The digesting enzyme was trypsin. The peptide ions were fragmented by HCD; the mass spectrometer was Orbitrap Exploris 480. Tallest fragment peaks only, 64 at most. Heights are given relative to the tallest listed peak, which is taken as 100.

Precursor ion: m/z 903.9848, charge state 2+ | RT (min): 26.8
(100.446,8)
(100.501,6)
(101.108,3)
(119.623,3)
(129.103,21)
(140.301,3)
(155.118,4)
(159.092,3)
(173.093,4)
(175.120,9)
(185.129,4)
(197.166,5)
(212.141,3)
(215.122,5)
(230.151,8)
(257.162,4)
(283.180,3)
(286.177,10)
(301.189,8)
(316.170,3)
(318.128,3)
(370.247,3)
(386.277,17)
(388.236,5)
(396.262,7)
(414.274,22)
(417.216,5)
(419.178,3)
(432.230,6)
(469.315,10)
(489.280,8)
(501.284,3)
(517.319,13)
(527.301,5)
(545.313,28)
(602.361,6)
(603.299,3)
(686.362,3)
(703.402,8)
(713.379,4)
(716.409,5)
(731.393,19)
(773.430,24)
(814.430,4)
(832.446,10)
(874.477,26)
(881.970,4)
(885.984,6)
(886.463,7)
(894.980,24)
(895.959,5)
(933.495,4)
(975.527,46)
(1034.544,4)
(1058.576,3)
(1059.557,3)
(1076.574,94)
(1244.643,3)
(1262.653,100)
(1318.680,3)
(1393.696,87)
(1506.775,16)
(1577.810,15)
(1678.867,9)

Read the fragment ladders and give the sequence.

Given a precursor m/z of 903.9848 and a charge of 2+, the neutral mass equals 1805.955 Da.

Beginning at water plus a proton (19.018), read the y ions from the C-terminus:
y1 175.120: +156.102 = R
y3 388.236: +213.116 = perhaps G + R, or N + V (order unknown)
y4 489.280: +101.044 = T
y5 602.361: +113.081 = L/I
y6 716.409: +114.048 = N
y7 773.430: +57.021 = G
y8 874.477: +101.047 = T
y9 975.527: +101.050 = T
y10 1076.574: +101.047 = T
y11 1262.653: +186.079 = W
y12 1393.696: +131.043 = M
y13 1506.775: +113.079 = L/I
y14 1577.810: +71.035 = A
y15 1678.867: +101.057 = T
Last y ion to MH+: 128.10 = K

Beginning at a proton (1.007), read the b ions from the N-terminus:
b2 230.151: +229.144 = perhaps K + T (order unknown)
b3 301.189: +71.038 = A
b4 414.274: +113.085 = L/I
b5 545.313: +131.039 = M
b6 731.393: +186.080 = W
b7 832.446: +101.053 = T
b8 933.495: +101.049 = T
b9 1034.544: +101.049 = T
b? 1318.680: +284.136 = perhaps F + H (order unknown)

Result: KTALMWTTTGNLT(213.116 Da)R, incomplete where a mass is shown. L is written for L/I.

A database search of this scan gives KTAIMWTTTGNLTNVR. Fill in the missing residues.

213.116 = NV (calculated 213.111)
Calculated mass 1805.946 Da; observed 1805.955 Da.

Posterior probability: 0.99
Labelled peaks:
m/z 1262.65: y11+
m/z 1076.57: y10+
m/z 1393.70: y12+
m/z 975.53: y9+
m/z 545.31: b5+
m/z 874.48: y8+
m/z 894.98: precursor-H2O++
m/z 773.43: y7+
m/z 414.27: b4+
m/z 731.39: b6+
m/z 386.28: a4+
m/z 1506.78: y13+
m/z 1577.81: y14+
m/z 517.32: a5+
m/z 832.45: b7+
m/z 286.18: int TAI
m/z 1678.87: y15+
m/z 175.12: y1+
m/z 489.28: y4+
m/z 703.40: a6+
m/z 301.19: b3+
m/z 230.15: b2+
m/z 396.26: b4-H2O+
m/z 602.36: y5+
m/z 527.30: b5-H2O+
m/z 716.41: y6+
m/z 388.24: y3+
m/z 417.22: int TAIM
m/z 713.38: b6-H2O+
m/z 185.13: int AI
m/z 1034.54: b9+
m/z 814.43: b7-H2O+
m/z 257.16: y2-NH3+
m/z 173.09: int TA
m/z 933.50: b8+
m/z 1244.64: y11-H2O+
m/z 212.14: b2-H2O+
m/z 603.30: b11++
m/z 316.17: int AIM
m/z 318.13: int MW
m/z 159.09: imm(W)
m/z 1059.56: y10-NH3+
m/z 1318.68: b12+
m/z 101.11: a1+
m/z 419.18: int MWT
m/z 283.18: b3-H2O+